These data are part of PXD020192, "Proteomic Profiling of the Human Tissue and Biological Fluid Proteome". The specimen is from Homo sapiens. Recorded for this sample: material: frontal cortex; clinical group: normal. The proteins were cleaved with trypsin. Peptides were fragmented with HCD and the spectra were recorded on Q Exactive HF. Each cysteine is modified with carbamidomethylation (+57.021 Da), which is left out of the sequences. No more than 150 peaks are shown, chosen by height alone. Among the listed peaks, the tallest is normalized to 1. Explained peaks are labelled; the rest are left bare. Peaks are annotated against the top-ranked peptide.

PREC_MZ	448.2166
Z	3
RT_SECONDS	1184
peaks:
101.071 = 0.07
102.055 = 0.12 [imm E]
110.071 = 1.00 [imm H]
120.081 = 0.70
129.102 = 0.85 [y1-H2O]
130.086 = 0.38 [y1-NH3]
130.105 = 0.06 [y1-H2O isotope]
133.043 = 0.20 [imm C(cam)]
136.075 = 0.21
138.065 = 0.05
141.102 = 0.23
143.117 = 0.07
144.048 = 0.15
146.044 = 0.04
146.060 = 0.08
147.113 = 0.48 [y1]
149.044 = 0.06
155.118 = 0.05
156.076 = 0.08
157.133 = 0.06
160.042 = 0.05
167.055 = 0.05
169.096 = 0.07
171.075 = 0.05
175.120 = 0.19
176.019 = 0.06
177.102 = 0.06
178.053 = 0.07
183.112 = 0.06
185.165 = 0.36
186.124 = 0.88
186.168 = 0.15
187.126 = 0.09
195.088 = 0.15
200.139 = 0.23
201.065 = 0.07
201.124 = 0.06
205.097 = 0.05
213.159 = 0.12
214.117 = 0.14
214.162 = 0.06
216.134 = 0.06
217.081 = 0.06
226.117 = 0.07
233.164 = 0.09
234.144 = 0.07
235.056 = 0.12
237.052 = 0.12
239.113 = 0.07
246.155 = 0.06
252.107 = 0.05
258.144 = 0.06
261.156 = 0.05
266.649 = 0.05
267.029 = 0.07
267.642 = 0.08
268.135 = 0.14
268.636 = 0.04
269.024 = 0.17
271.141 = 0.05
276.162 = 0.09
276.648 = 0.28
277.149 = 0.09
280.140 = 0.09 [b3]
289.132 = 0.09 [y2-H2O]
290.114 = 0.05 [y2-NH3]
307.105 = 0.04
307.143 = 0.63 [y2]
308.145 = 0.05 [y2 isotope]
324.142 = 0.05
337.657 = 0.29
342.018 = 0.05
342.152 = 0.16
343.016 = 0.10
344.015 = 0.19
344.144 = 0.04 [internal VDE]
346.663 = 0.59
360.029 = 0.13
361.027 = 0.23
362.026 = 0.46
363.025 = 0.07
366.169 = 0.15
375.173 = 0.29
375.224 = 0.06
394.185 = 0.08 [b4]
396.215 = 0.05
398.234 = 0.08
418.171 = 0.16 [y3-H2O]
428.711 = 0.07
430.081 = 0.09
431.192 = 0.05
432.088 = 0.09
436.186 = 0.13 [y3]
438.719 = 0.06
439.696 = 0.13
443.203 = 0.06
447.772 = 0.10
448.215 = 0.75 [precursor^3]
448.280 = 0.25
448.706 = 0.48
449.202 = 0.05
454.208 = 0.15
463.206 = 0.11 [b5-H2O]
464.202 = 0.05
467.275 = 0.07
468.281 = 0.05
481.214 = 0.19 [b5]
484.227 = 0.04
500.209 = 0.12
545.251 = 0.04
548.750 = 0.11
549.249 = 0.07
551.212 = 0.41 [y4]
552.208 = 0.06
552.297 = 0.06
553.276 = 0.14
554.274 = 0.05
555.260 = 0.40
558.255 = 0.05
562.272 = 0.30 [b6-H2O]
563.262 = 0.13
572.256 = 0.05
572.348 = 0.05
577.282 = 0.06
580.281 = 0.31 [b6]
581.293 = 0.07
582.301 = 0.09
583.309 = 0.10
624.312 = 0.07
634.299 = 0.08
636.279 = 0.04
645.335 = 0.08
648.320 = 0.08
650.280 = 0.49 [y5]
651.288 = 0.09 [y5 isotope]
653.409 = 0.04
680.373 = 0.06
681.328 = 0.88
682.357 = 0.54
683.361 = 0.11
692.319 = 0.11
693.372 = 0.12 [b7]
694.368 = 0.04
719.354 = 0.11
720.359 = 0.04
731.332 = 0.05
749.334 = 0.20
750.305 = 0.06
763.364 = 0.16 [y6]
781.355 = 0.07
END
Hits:
  AAHNSVIVDECK | confident
Modified residues: only the fixed ones
Backbone bonds with an ion: 9 of 11
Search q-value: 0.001
Cleavage: one end was not made by the enzyme
Order taken from the database: A1-H3